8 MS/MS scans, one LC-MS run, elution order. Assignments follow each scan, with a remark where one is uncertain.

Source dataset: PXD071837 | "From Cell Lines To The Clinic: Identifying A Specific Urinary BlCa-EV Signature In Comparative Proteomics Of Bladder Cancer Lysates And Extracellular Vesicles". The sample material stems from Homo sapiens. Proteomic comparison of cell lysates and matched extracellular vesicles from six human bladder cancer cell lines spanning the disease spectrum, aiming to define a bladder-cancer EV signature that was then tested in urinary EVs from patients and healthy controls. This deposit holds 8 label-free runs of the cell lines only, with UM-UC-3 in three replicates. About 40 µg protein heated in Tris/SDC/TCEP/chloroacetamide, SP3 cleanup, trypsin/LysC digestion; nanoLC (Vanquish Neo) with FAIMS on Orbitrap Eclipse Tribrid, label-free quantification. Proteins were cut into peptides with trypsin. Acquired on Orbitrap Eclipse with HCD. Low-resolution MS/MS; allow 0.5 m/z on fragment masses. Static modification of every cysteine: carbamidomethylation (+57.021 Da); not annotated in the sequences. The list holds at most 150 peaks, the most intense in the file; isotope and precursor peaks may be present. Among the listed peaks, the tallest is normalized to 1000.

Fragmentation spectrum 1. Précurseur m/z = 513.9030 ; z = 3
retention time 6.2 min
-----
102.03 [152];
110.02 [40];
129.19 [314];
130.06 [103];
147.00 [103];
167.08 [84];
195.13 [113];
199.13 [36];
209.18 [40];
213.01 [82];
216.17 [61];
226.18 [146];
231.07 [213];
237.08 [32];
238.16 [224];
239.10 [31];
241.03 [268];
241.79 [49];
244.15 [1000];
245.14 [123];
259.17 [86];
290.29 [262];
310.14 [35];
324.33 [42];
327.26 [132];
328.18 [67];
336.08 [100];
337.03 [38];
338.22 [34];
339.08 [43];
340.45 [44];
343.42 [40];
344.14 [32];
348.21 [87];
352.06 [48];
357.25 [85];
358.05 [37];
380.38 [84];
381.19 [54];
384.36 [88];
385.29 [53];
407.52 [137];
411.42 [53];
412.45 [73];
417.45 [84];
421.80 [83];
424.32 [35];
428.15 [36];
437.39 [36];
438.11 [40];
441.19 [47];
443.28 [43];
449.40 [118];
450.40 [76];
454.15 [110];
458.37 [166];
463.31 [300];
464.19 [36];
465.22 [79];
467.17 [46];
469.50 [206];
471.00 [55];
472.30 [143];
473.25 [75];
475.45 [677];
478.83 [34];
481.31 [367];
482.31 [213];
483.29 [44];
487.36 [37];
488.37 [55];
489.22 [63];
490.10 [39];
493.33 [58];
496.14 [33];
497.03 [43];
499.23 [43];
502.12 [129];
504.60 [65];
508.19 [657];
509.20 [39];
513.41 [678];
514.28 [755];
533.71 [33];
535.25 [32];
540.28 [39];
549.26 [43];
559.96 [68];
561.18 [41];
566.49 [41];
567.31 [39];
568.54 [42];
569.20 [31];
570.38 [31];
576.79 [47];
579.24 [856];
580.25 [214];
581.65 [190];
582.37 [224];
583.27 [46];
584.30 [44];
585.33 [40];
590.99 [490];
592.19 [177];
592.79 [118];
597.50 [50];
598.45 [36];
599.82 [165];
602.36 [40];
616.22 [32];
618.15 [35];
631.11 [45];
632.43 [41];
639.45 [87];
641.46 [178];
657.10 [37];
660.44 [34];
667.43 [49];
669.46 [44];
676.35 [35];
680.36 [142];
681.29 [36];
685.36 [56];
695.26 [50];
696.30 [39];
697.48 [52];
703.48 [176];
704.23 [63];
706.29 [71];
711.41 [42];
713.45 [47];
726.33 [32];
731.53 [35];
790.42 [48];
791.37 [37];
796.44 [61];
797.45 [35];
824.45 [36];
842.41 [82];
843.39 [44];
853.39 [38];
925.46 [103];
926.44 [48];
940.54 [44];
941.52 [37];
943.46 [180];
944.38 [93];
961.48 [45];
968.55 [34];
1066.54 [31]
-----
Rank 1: EESKKEETPGT(+79.97)PK
Confidence: confident
Other contenders: none
Bonds covered: 7 of 12; From protein: Translocation protein SEC62 (SEC62, Q99442); Species: Homo sapiens; Measured neutral mass: 1538.687 Da
Assignments: 102.03 is a1, 129.19 is y1-H2O, 147.00 is y1, 226.18 is y2-H2O, 231.07 is a2, 244.15 is y2, 259.17 is b2, 290.29 is y5++, 327.26 is y3-H3PO4, 357.25 is b6-H2O++, 384.36 is y4-H3PO4, 472.30 is b8-H2O++, 508.19 is p-H2O+++, 579.24 is y5, 580.25 is y5 iso1, 582.37 is y6-H3PO4, 583.27 is y6-H3PO4 iso1, 599.82 is b11-H3PO4++, 602.36 is b5, 641.46 is y11++, 680.36 is y6, 681.29 is y6 iso1, 842.41 is b7-H2O, 843.39 is b7-H2O iso1, 943.46 is b8-H2O, 944.38 is b8-H2O iso1, 961.48 is b8, 1066.54 is y9

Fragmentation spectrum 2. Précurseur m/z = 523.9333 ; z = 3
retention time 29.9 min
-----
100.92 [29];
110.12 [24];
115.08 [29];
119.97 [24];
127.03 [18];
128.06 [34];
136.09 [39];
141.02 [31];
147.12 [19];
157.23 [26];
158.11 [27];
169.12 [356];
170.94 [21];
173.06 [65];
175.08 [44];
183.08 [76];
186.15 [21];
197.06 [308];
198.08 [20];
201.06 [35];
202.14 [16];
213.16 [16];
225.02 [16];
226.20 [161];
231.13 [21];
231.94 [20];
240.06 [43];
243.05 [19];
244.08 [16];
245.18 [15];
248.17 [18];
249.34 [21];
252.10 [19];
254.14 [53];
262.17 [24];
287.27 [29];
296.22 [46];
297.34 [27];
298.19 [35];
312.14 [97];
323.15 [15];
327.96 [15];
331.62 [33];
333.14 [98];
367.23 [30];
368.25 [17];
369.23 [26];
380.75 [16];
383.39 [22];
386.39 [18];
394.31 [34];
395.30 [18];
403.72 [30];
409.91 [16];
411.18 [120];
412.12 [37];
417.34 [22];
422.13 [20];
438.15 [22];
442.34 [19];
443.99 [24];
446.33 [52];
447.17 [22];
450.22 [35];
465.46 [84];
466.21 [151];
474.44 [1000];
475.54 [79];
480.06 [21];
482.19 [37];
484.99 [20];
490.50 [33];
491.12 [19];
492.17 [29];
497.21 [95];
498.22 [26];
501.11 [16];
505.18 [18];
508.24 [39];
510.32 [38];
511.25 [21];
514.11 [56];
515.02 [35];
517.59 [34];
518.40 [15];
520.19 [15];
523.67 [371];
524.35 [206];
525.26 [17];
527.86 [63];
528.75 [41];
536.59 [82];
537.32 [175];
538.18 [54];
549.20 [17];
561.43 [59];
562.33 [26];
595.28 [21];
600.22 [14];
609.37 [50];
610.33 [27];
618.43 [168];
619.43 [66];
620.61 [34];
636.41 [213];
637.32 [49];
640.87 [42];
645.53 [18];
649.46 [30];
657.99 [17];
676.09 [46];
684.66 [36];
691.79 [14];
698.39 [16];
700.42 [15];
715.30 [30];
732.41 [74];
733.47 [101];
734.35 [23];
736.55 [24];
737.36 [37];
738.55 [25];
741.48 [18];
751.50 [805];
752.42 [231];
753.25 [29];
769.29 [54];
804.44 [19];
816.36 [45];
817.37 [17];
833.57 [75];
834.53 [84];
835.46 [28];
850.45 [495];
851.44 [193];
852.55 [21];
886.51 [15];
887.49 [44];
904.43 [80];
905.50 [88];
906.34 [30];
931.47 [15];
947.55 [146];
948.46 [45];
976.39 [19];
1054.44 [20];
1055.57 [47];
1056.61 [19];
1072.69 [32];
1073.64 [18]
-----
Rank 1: VTAPQPAATN(+0.98)GDLASR
Confidence: tentative
Other contenders: VTAPQ(+0.98)PAATNGDLASR - doubtful
Localization is not certain.
Measured neutral mass: 1568.778 Da
Assignments, assuming the first: 157.23 is y1-H2O, 262.17 is y2, 333.14 is y3, 446.33 is y4, 497.21 is b5, 498.22 is b5 iso1, 537.32 is y11++, 561.43 is y5, 562.33 is y5 iso1, 618.43 is y6, 733.47 is y7, 734.35 is y7 iso1, 736.55 is b8, 834.53 is y8, 835.46 is y8 iso1, 905.50 is y9, 906.34 is y9 iso1

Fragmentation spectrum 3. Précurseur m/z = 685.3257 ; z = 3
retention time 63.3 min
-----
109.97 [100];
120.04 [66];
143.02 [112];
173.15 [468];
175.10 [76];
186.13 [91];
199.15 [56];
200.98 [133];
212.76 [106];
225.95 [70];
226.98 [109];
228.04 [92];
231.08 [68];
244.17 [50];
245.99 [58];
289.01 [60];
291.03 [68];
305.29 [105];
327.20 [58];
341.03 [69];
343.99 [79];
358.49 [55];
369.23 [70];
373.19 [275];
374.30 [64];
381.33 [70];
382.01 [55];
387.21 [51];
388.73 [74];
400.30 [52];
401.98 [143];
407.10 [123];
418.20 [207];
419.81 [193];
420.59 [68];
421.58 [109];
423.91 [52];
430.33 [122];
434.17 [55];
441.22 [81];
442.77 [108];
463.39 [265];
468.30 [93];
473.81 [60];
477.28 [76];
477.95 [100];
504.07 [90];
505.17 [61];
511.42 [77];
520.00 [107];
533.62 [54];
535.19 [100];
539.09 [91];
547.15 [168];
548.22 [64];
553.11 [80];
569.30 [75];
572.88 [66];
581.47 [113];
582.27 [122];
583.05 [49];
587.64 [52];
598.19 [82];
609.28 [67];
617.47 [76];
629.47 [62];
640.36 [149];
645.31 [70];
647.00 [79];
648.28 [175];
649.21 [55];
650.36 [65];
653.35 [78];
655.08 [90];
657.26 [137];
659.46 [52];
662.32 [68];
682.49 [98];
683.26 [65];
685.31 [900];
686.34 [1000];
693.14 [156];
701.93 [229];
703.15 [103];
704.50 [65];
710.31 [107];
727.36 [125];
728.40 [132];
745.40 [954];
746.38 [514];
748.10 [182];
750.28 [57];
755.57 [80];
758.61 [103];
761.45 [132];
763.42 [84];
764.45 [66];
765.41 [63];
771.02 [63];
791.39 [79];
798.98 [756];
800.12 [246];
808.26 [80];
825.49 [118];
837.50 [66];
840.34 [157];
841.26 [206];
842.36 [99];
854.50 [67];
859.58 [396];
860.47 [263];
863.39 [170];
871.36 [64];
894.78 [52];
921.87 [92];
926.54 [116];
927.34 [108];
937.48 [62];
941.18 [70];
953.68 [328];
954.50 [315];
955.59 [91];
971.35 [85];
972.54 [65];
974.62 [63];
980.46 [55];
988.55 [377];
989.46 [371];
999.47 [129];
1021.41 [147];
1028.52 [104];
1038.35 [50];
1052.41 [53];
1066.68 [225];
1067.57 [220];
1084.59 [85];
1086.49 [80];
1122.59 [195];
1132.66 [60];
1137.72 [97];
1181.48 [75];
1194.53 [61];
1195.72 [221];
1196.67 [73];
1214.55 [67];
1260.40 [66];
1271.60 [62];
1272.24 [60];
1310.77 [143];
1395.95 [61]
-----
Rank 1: LSN(+0.98)GHAVCLIENPTEENR
Confidence: fairly confident
Other contenders: none
Bonds covered: 10 of 17; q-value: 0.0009; From protein: Polyamine-transporting ATPase 13A3 (ATP13A3, Q9H7F0); Species: Homo sapiens; Measured neutral mass: 2052.955 Da
Assignments: 173.15 is a2, 175.10 is y1, 373.19 is b4, 374.30 is b4 iso1, 400.30 is y3-H2O, 418.20 is y3, 430.33 is y7++, 581.47 is b6, 648.28 is y5, 649.21 is y5 iso1, 727.36 is y6-H2O, 728.40 is y6-NH3 or y12-H2O++, 745.40 is y6, 746.38 is y6 iso1, 840.34 is b8, 859.58 is y7, 860.47 is y7 iso1, 953.68 is b9, 988.55 is y8, 1066.68 is b10, 1195.72 is b11, 1196.67 is b11 iso1

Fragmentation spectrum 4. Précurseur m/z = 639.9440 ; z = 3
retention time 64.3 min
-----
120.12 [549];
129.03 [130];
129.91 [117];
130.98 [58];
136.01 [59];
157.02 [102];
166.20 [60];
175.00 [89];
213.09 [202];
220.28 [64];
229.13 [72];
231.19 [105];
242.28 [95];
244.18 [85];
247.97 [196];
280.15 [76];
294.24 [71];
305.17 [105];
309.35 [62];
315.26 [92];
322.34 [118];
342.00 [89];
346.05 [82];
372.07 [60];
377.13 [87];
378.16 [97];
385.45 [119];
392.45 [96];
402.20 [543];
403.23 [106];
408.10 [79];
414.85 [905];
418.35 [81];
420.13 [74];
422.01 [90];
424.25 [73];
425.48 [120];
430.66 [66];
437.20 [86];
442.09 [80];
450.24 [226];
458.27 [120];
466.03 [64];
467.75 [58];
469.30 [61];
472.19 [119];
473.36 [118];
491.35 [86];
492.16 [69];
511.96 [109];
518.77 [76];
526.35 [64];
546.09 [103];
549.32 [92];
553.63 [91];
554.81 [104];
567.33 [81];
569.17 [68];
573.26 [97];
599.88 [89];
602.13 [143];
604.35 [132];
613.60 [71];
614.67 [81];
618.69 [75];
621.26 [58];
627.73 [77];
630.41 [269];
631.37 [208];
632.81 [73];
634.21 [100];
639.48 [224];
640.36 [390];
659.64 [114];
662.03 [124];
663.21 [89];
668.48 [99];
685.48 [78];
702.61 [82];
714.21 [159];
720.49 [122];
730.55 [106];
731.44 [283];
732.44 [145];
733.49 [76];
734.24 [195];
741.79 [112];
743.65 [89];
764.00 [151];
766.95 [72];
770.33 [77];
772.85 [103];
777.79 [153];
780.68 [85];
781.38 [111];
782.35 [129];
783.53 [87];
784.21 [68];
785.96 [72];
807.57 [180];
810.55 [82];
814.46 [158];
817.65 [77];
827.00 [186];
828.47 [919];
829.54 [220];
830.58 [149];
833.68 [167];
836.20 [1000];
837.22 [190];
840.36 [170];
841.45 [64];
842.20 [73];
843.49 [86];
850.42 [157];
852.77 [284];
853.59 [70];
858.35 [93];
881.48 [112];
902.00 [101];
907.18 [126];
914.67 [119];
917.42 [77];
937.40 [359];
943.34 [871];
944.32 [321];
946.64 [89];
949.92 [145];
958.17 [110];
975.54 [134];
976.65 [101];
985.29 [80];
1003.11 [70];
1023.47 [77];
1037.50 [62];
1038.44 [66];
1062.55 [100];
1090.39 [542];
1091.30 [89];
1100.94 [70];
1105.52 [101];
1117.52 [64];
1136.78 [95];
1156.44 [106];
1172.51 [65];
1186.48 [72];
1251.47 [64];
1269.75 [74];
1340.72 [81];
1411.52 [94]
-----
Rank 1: SCGSSTPDEFPTDIPGTK, carrying a sodium ion in place of a proton (+21.982 Da) at an undetermined site
Confidence: fairly confident
Other contenders: none
From protein: Eukaryotic translation initiation factor 2 subunit 3 (EIF2S3, P41091); Species: Homo sapiens; Measured neutral mass: 1916.810 Da
Assignments: 120.12 is imm F, 231.19 is y2-NH3, 305.17 is y3, 402.20 is y4, 403.23 is y4 iso1, 414.85 is y8++, 472.19 is b9++, 621.26 is y11++, 630.41 is y6, 634.21 is p-H2O+++, 720.49 is y13++, 731.44 is y7, 732.44 is y7 iso1, 764.00 is y14++, 807.57 is y15++ or b15++, 827.00 is b16-H2O++ or y16-H2O++, 828.47 is y8, 829.54 is y8 iso1, 836.20 is y16++ or b16++, 943.34 is b9, 944.32 is b9 iso1, 975.54 is y9, 976.65 is y9 iso1, 1090.39 is b10, 1091.30 is b10 iso1

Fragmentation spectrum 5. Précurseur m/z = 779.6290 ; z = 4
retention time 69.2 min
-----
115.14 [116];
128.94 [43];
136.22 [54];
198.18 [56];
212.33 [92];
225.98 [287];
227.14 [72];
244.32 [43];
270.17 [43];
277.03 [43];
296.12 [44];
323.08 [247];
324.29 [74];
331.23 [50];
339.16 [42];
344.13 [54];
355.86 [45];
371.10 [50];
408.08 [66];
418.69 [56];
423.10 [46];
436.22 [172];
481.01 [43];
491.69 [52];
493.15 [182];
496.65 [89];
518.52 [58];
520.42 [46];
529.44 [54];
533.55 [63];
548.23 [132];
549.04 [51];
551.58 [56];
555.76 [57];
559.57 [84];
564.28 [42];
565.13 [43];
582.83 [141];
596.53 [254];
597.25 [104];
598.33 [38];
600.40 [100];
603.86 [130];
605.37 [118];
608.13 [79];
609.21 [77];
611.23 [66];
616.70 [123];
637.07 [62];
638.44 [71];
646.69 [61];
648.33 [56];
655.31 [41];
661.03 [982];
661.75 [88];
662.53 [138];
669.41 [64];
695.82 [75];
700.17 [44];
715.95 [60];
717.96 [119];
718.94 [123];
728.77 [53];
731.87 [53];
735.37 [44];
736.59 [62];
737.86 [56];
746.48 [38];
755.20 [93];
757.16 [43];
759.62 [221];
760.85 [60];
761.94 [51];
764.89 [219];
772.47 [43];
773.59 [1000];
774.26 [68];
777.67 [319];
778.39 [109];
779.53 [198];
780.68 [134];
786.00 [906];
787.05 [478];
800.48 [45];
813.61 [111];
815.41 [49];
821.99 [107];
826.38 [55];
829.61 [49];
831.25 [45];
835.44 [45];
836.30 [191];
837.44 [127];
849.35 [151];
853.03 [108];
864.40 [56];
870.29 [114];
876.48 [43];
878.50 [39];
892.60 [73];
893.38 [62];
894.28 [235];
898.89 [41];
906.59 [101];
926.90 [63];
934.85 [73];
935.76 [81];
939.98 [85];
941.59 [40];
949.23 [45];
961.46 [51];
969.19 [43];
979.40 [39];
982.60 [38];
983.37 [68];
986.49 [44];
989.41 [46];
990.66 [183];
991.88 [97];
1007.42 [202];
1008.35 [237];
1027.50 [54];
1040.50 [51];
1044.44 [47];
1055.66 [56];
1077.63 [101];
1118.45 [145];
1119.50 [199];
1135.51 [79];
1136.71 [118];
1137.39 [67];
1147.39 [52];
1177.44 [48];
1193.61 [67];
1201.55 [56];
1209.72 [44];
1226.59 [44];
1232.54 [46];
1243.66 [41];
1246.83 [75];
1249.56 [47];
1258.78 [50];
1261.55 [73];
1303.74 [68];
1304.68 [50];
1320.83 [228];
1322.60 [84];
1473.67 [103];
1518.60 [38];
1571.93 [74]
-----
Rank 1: DKVERPEAGPLQPQPPQIQNGPMN(+0.98)GCEK
Confidence: confident
Other contenders: none
Bonds covered: 12 of 27; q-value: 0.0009; From protein: SPATS2-like protein (SPATS2L, Q9NUQ6); Species: Homo sapiens; Measured neutral mass: 3114.487 Da
Assignments: 436.22 is y3, 493.15 is y4, 600.40 is a5, 608.13 is y5, 661.03 is b12++, 773.59 is b14++, 786.00 is y14++, 821.99 is b15++, 836.30 is y7, 837.44 is y7 iso1, 870.29 is b16++, 894.28 is b25+++, 982.60 is b9, 989.41 is y9-H2O, 1007.42 is y9, 1118.45 is y10-NH3, 1135.51 is y10, 1320.83 is b12, 1322.60 is y24++, 1473.67 is y13

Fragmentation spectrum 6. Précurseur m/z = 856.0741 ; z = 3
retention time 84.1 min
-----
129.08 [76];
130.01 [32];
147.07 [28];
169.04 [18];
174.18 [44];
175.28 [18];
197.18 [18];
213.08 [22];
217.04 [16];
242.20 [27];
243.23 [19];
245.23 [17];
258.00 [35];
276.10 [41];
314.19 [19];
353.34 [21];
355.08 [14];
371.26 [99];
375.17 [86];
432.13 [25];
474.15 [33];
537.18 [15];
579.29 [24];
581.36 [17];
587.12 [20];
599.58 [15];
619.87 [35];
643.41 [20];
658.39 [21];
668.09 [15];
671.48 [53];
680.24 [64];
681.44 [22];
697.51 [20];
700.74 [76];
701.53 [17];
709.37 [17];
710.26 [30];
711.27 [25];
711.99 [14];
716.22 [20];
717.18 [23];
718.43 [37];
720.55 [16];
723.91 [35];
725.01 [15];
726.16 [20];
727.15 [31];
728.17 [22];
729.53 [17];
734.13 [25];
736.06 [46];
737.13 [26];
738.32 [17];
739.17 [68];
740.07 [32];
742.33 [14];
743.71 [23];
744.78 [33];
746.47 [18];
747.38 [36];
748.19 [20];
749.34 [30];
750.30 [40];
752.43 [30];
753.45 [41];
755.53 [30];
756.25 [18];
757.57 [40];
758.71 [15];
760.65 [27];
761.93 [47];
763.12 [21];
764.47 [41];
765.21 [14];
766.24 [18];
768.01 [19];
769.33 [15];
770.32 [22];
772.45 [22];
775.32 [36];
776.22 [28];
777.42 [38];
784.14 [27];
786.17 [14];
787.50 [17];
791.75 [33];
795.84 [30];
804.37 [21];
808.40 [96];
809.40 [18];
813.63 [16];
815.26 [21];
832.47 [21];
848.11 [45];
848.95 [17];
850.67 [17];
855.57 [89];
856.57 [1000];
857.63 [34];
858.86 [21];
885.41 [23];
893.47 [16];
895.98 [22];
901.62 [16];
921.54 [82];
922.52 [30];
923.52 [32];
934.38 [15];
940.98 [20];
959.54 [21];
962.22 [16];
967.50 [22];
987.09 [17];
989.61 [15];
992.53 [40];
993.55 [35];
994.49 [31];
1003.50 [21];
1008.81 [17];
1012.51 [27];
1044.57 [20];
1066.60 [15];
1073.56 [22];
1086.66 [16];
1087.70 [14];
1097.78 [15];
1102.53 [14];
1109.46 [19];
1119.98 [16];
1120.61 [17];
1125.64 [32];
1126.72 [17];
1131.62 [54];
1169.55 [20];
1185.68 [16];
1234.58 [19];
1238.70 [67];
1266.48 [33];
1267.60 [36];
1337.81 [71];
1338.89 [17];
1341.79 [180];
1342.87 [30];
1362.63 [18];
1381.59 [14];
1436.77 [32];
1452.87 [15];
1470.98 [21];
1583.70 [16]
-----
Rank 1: IMQDQSEGNSLQNQALQTFQER at M+1
Confidence: fairly confident
Other contenders: none
Bonds covered: 13 of 21; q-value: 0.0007; From protein: Golgin subfamily A member 5 (GOLGA5, Q8TBA6); Species: Homo sapiens; Measured neutral mass: 2565.200 Da (M+1 peak)
Assignments: 245.23 is b2, 432.13 is y3, 579.29 is y4, 680.24 is y5, 787.50 is b14++, 808.40 is y6, 809.40 is y6 iso1, 832.47 is b7, 921.54 is y7, 922.52 is y7 iso1, 992.53 is y8, 1003.50 is b9, 1102.53 is y9-H2O, 1120.61 is y9, 1131.62 is b20++, 1234.58 is y10, 1362.63 is y11

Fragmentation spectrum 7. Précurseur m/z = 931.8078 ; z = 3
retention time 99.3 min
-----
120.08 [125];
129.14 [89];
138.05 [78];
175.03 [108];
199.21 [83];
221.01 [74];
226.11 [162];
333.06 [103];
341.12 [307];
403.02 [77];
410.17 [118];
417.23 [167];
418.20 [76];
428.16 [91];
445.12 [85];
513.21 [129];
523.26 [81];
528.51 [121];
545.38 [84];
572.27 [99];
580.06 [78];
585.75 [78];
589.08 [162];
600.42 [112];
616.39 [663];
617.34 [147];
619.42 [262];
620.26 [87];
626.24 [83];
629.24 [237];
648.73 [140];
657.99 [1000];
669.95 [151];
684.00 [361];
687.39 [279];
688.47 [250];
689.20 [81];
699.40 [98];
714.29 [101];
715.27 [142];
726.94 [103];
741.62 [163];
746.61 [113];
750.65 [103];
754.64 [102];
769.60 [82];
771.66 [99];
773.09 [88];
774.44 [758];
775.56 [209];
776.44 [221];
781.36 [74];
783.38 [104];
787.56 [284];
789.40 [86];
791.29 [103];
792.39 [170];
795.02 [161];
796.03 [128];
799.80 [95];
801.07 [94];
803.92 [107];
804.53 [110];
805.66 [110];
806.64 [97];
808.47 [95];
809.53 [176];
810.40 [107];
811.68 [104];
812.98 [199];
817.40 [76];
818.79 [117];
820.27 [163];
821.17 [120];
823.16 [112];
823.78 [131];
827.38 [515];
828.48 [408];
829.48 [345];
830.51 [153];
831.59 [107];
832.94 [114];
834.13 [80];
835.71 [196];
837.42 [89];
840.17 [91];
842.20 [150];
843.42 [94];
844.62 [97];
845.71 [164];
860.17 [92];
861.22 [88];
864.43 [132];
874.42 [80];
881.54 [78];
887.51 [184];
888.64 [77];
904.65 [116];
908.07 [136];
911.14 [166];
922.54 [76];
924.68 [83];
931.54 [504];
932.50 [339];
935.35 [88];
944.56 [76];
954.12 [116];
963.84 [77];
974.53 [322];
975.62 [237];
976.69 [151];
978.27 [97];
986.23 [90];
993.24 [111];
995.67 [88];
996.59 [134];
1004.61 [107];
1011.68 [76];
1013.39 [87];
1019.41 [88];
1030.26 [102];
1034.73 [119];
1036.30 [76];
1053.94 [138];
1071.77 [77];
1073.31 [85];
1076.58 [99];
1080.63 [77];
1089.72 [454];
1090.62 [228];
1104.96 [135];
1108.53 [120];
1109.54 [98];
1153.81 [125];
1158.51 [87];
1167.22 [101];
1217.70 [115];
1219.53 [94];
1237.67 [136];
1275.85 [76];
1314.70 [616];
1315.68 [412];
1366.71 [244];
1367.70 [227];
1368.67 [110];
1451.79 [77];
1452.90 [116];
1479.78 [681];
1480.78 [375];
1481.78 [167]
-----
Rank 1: PVLAAHVFSGEEELPQDSLSAPSVASR
Confidence: confident
Other contenders: none
Bonds covered: 12 of 26; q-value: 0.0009; From protein: Equilibrative nucleoside transporter 3 (SLC29A3, Q9BZD2); Species: Homo sapiens; Measured neutral mass: 2792.402 Da
Assignments: 120.08 is imm F, 616.39 is y6, 617.34 is y6 iso1, 619.42 is b12++, 657.99 is y13++, 684.00 is b13++, 687.39 is y7, 774.44 is y8, 775.56 is y8 iso1, 887.51 is y9, 888.64 is y9 iso1, 908.07 is y17++, 922.54 is b9, 954.12 is b18++, 974.53 is y10, 975.62 is y10 iso1, 1089.72 is b21++ or y11, 1108.53 is b11, 1109.54 is b11 iso1, 1217.70 is y12, 1237.67 is b12, 1314.70 is y13, 1315.68 is y13 iso1, 1366.71 is b13, 1367.70 is b13 iso1, 1451.79 is a14, 1479.78 is b14, 1480.78 is b14 iso1

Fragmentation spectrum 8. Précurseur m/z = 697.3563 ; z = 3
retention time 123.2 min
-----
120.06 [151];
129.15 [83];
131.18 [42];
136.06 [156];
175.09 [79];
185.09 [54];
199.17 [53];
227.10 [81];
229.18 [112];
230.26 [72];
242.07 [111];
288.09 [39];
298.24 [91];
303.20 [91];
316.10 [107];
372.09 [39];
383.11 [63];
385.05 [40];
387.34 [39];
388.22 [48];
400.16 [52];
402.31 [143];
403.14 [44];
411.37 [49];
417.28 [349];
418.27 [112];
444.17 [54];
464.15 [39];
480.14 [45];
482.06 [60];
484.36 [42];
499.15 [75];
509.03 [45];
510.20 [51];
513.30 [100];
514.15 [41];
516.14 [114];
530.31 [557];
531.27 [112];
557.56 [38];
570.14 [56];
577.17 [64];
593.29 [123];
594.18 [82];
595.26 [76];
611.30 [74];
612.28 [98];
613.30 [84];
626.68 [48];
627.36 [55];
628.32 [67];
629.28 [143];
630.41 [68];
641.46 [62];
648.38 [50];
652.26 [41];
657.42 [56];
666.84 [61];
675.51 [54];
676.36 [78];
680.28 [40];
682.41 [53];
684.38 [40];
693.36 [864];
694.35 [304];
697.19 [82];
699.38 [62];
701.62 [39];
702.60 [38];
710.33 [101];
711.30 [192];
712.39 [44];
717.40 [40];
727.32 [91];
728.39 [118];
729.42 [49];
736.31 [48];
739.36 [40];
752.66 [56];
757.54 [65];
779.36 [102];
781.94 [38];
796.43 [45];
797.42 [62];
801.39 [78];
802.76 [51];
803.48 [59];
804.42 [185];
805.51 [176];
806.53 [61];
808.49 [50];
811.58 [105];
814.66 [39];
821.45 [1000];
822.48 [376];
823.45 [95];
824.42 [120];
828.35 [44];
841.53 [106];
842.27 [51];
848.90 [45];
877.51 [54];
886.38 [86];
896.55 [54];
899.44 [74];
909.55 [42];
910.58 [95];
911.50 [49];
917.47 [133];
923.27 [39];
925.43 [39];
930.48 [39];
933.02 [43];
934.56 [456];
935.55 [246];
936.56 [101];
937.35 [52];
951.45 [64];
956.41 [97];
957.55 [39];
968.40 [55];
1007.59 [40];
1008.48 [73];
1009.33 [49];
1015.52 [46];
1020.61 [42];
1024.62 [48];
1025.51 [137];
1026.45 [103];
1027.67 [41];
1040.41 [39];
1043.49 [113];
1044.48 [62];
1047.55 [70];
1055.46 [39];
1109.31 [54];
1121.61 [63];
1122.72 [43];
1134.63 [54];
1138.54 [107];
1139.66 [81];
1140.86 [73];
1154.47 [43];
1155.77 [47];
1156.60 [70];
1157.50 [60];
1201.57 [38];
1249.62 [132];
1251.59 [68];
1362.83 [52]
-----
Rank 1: NN(+0.98)DGNLVIDSLLQYINQR
Confidence: tentative
Other contenders: NNDGN(+0.98)LVIDSLLQYINQR - doubtful; N(+0.98)NDGNLVIDSLLQYINQR - doubtful
Localization is not certain.
From protein: Mesoderm-specific transcript homolog protein (MEST, Q5EB52); Species: Homo sapiens; Measured neutral mass: 2089.047 Da
Assignments, assuming the first: 136.06 is imm Y, 175.09 is y1, 303.20 is y2, 417.28 is y3, 418.27 is y3 iso1, 499.15 is b5-NH3, 513.30 is y4-NH3 or b10-H2O++, 516.14 is b5, 530.31 is y4, 531.27 is y4 iso1, 611.30 is b6-H2O, 612.28 is b6-NH3, 629.28 is b6, 630.41 is b6 iso1, 693.36 is y5, 694.35 is y5 iso1, 710.33 is b7-H2O, 711.30 is b7-NH3, 712.39 is b7-NH3 iso1, 728.39 is b7, 729.42 is b7 iso1, 803.48 is y6-H2O, 804.42 is y6-NH3, 821.45 is y6, 822.48 is y6 iso1, 824.42 is b8-NH3, 841.53 is b8, 917.47 is y7-NH3, 934.56 is y7, 935.55 is y7 iso1, 956.41 is b9, 957.55 is b9 iso1, 1025.51 is b10-H2O, 1026.45 is b10-H2O iso1, 1043.49 is b10, 1044.48 is b10 iso1, 1047.55 is y8, 1134.63 is y9, 1138.54 is b11-H2O, 1139.66 is b11-H2O iso1, 1156.60 is b11, 1157.50 is b11 iso1, 1249.62 is y10, 1362.83 is y11